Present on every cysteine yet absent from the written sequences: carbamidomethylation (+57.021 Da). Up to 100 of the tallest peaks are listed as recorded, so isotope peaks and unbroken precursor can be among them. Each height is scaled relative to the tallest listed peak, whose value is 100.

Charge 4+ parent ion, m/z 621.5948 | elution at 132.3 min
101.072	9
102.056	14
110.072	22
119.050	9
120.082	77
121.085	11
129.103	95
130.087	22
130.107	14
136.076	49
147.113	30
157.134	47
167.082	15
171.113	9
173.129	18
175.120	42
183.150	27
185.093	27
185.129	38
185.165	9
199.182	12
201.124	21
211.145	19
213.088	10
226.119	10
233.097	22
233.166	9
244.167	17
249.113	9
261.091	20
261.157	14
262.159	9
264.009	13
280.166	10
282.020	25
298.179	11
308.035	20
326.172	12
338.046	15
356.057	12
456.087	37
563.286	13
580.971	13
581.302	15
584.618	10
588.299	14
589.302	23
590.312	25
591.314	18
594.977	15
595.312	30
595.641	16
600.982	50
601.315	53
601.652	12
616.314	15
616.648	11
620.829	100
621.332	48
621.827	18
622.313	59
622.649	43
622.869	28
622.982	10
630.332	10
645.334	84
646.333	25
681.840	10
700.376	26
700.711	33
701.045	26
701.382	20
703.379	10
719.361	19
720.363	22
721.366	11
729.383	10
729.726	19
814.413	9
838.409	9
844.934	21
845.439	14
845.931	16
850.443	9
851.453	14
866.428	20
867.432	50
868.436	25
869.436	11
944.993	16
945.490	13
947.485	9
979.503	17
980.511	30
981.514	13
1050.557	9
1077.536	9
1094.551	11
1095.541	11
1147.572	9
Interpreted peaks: 175.120 y1 +R | 645.334 y7 | 947.485 y10 +SSK | 1147.572 y12 +AE | 844.934 y17++ | 944.993 y19++ +SL | 630.332 y19+++ | 700.376 y21+++ +PL | 729.383 y22+++ +S | 185.129 b2 +LA | 703.379 b21+++ | 157.134 a2 | 102.056 E immonium | 646.333 y7 13C | 700.711 y21+++ 13C | 701.045 y21+++ 13C2 | 701.382 y21+++ 13C3 | 845.439 y17++ 13C | 945.490 y19++ 13C
Candidate peptides: {"LALSPLSLGKENLAESSKPTAGGSR": "very strong"}
PTMs: none
Bond coverage: 10 of 24
Species: Homo sapiens
Neutral mass: 2482.350 Da

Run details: The sample is from Homo sapiens. Sample details: material: cell line; strain: IOSE397. Proteolysis: trypsin. Ion dissociation was performed by HCD.